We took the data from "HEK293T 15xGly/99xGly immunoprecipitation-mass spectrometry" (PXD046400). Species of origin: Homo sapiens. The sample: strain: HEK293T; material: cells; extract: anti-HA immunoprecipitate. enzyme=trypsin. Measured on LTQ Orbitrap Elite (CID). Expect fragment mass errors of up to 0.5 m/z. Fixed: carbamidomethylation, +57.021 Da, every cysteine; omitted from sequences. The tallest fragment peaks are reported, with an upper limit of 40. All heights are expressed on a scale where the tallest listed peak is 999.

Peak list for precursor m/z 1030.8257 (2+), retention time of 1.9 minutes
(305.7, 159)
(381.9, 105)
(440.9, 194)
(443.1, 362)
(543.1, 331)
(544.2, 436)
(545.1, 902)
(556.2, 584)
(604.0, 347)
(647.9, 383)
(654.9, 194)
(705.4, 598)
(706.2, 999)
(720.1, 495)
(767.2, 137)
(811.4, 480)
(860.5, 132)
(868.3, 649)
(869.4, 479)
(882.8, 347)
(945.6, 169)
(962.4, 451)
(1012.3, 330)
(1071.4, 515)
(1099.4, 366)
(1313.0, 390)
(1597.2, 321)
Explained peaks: no ion series assigned
Leading candidate: no confident match
Precursor neutral mass: 2059.637 Da